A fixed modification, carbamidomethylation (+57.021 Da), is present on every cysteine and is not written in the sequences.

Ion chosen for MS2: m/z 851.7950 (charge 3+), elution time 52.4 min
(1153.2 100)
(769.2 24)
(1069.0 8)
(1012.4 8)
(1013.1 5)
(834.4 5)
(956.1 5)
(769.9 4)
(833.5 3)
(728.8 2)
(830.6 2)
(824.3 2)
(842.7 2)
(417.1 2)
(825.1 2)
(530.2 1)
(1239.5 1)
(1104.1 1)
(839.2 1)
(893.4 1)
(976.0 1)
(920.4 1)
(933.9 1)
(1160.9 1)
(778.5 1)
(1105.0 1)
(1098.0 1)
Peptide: TM[Oxidation]PAILNLNWGAWEKPLVDQIK (90%)
Cleavages seen: 5 of 21 | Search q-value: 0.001 | Species: Akkermansia muciniphila | Observed mass: 2552.363 Da | Residues the ladder does not order: T1-M2, P3-A4, N7-L8, N9-K22
Fragment annotation: 769.2 y20³⁺ | 833.5 y14-H2O²⁺ | 842.7 y14²⁺ | 956.1 y16²⁺ | 1012.4 y17²⁺ | 1069.0 y18²⁺ | 1153.2 y20²⁺

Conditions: The biological material was derived from Akkermansia muciniphila ATCC BAA-835. Recorded for this sample: strain: Muc T (ATCC BAA-835); material: cells; genotype: wild type; medium: basal medium with 0.5% purified mucin; time: 15 h. Digested with trypsin. Spectra from LTQ Orbitrap, fragmentation method CID. Expect fragment mass errors of up to 0.5 m/z.